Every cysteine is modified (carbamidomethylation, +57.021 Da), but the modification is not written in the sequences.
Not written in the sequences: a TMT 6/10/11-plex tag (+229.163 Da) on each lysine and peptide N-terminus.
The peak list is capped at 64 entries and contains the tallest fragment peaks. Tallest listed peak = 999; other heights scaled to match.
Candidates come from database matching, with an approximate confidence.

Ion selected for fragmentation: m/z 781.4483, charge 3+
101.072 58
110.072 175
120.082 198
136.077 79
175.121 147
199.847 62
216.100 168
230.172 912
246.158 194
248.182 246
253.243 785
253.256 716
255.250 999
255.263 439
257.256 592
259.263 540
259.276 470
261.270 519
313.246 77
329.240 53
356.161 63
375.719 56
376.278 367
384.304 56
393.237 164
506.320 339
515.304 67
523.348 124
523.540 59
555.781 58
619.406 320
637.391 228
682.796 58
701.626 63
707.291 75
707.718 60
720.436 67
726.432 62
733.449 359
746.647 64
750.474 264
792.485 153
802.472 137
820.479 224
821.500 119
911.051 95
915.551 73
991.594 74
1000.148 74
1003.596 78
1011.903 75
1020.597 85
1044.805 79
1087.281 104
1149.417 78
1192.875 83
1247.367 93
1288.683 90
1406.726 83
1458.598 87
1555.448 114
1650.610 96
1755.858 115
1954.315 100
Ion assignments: 101.072 immonium Q | 120.082 immonium F | 136.077 immonium Y | 230.172 tag ion | 376.278 y1 | 393.237 b1 | 506.320 b2 | 523.348 y2 | 619.406 b3 | 637.391 y3 | 733.449 b4 | 750.474 y4 | 792.485 a5 | 802.472 b5-H2O | 820.479 b5 | 915.551 b6-H2O | 1020.597 b7
Best candidate: YIINSISQGTNTAINFK, 99%
Molecular formula: C100[13C]8H174N24[15N]2O31; Calculated mass: 2341.3047 Da; Share of listed intensity explained: 32%; Cleavages seen: 10 of 16; From protein: Uncharacterized protein (MGAL_10B058600, A0A8B6F3H4); Species: Mytilus galloprovincialis; Order taken from the database: I6-S7, Q8-A13

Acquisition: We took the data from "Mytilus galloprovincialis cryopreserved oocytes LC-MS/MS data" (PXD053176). Biological source: Mytilus galloprovincialis. Sample details: material: oocytes; multiplexed conditions: seawater control, DMSO 1.5 M, ethylene glycol 1.5 M, each cryoprotectant with flash freezing or monitored slow freezing; fraction: 8. Enzyme used for proteolysis: trypsin. Instrument = LTQ Orbitrap Elite.